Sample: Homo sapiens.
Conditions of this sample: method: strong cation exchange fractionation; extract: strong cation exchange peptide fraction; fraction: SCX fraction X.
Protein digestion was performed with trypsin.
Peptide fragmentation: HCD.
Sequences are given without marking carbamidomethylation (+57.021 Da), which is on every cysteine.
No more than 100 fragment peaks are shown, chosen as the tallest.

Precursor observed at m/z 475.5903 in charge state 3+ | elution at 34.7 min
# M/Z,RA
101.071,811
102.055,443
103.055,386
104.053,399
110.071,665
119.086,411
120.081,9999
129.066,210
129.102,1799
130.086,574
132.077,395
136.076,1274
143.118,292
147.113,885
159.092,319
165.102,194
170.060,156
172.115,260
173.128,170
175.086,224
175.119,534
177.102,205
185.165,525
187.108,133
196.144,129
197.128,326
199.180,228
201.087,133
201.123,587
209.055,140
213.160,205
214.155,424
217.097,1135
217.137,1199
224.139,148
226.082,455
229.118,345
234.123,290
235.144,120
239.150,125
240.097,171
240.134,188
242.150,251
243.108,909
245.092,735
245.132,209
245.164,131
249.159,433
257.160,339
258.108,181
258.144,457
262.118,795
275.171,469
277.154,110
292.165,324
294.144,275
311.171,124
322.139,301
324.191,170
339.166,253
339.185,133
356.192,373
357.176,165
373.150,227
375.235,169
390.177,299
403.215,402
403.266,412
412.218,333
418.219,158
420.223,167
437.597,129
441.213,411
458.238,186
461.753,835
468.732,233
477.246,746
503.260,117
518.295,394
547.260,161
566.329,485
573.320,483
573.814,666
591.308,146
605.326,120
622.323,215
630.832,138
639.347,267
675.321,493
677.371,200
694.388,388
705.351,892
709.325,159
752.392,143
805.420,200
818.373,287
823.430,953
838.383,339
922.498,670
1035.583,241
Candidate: FNQLVEQYKQK - 99%
Modifications: none | Share of listed intensity explained: 66% | Source protein: RNA-binding protein 28 (RBM28, Q9NW13) | Residues: 730-740 | Species: Homo sapiens
Ions assigned:
* 101.071 = immonium Q
* 102.055 = immonium E
* 120.081 = immonium F
* 129.102 = y_1-H2O
* 130.086 = y_1-NH3
* 136.076 = immonium Y
* 147.113 = y_1
* 185.165 = int(LV-CO)
* 201.123 = int(VE-CO)
* 213.160 = int(LV)
* 214.155 = int(QL-CO)
* 229.118 = int(VE)
* 234.123 = a_2
* 240.097 = int(EQ-H2O)
* 242.150 = int(QL)
* 243.108 = int(NQ)
* 245.092 = b_2-NH3
* 257.160 = y_2-H2O
* 258.108 = int(EQ)
* 258.144 = y_2-NH3
* 262.118 = b_2
* 275.171 = y_2
* 292.165 = int(YK)
* 339.166 = int(VEQ-H2O)
* 339.185 = y_5-NH3++
* 356.192 = int(NQL)
* 357.176 = int(VEQ)
* 373.150 = b_3-NH3
* 390.177 = b_3
* 403.215 = y_6-H2O++
* 403.266 = y_3
* 412.218 = y_6++
* 420.223 = int(QYK)
* 461.753 = y_7++
* 503.260 = b_4
* 518.295 = y_8++
* 566.329 = y_4
* 573.320 = y_9-H2O++
* 573.814 = y_9-NH3++
* 639.347 = y_10++
* 694.388 = y_5
* 805.420 = y_6-H2O
* 823.430 = y_6
* 922.498 = y_7
* 1035.583 = y_8